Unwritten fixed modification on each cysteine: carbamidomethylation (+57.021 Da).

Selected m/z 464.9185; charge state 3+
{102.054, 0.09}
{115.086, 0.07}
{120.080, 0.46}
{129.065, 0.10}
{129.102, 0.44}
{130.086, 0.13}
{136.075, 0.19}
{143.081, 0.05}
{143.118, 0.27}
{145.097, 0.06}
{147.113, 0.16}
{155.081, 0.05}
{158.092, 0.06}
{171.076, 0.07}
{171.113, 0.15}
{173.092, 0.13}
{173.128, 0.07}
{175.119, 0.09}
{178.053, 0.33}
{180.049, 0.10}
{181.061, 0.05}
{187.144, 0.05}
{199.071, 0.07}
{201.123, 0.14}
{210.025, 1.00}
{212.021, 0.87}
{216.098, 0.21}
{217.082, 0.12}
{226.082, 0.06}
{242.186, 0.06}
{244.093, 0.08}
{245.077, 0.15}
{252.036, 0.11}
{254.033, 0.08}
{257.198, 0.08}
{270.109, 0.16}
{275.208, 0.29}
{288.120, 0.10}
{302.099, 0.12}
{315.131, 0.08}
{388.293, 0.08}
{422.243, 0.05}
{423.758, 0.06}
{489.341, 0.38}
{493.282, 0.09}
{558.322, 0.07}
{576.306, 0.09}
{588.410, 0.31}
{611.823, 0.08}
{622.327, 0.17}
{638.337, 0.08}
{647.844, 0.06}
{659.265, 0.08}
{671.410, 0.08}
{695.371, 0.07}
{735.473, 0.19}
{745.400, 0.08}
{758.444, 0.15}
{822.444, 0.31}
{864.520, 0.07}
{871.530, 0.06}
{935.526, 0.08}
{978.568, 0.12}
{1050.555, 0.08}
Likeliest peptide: VAATDLSLEAM(ox)KK
Match probability: 99%
Modifications: oxidation on M11
Error: +0.5 ppm
Explained intensity: 32%
Organism: Pisum sativum
Neutral mass: 1391.734 Da
Peak assignments: imm. E 102.054, y1-H2O 129.102, y1-NH3 130.086, a2 143.118, y1 147.113, b2 171.113, y2-H2O 257.198, int. ATD-H2O 270.109, y2 275.208, int. ATD 288.120, y3 422.243, y4 493.282, y10++ 576.306, y11++ 611.823, y5 622.327, y12-H2O++ 638.337, y6-CH4SO 671.410, y7-CH4SO 758.444, y7 822.444, y8-CH4SO 871.530, y8 935.526, y9 1050.555
Probably co-isolated: TNAENEFVTIKK/3 at m/z 465.25, with b2 216.098, y3 388.293, y4 489.341, y5 588.410, b6 659.265, y6 735.473, y7 864.520, y8 978.568

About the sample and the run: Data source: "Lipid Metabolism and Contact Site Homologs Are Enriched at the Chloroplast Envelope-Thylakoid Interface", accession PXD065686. In terms of species, the sample is from Lathyrus oleraceus. The study asks how lipids move from the chloroplast envelope to the thylakoid membrane, testing for direct membrane contacts. Pea chloroplast membranes were split into inner envelope and thylakoid fractions and then separated on continuous sucrose gradients. Serial gradient fractions were profiled by proteomics to find proteins enriched in an intermediate-density membrane population. Conditions of this sample: material: chloroplast membrane fraction; extract: sucrose gradient membrane fraction, in-gel tryptic digest. Cleaved with trypsin. Which instrument? Orbitrap Eclipse.